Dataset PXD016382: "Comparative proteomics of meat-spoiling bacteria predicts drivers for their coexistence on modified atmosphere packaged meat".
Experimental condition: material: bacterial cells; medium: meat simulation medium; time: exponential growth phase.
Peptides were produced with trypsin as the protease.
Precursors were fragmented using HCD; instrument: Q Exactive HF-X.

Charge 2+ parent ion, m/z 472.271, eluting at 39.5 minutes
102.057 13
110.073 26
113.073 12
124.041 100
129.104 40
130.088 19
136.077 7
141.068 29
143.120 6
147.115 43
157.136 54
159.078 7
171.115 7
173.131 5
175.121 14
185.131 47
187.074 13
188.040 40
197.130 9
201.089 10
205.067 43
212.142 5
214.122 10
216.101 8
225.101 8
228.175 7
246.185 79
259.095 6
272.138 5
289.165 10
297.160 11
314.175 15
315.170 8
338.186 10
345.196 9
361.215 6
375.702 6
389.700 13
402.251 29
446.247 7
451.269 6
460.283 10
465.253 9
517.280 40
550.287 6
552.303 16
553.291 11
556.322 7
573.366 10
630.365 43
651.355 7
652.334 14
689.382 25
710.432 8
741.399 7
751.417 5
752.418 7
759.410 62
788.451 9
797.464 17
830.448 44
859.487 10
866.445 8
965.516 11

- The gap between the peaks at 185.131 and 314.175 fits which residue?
  The residue matching the gap of 129.044 is glutamate (E), residue mass 129.043.

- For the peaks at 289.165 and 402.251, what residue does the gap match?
  Subtraction gives 113.086, which matches the residue mass of leucine or isoleucine (L/I) (113.084).

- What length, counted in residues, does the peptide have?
  8 residues.

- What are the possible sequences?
  LAEIDINR
Certainty: 0.99

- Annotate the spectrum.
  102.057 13 Imm-E
110.073 26 ?
113.073 12 ?
124.041 100 ?
129.104 40 ?
130.088 19 ?
136.077 7 ?
141.068 29 ?
143.120 6 ?
147.115 43 ?
157.136 54 a2
159.078 7 ?
171.115 7 ?
173.131 5 ?
175.121 14 y1
185.131 47 b2
187.074 13 ?
188.040 40 ?
197.130 9 ?
201.089 10 ?
205.067 43 ?
212.142 5 ?
214.122 10 ?
216.101 8 ?
225.101 8 ?
228.175 7 ?
246.185 79 ?
259.095 6 ?
272.138 5 y2-NH3
289.165 10 y2
297.160 11 ?
314.175 15 b3
315.170 8 ?
338.186 10 ?
345.196 9 ?
361.215 6 ?
375.702 6 ?
389.700 13 ?
402.251 29 y3
446.247 7 ?
451.269 6 ?
460.283 10 ?
465.253 9 ?
517.280 40 y4
550.287 6 ?
552.303 16 ?
553.291 11 ?
556.322 7 ?
573.366 10 ?
630.365 43 y5
651.355 7 ?
652.334 14 ?
689.382 25 ?
710.432 8 ?
741.399 7 y6-H2O
751.417 5 ?
752.418 7 ?
759.410 62 y6
788.451 9 ?
797.464 17 ?
830.448 44 y7
859.487 10 ?
866.445 8 ?
965.516 11 ?
Further peaks fit a co-eluting peptide: GM[Oxidation]VNTVSHLVDVK, 3+, precursor 472.26. Ions: 147.115 (y1), 205.067 (b2), 246.185 (y2), 361.215 (y3), 460.283 (y4), 573.366 (y5), 710.432 (y6), 797.464 (y7)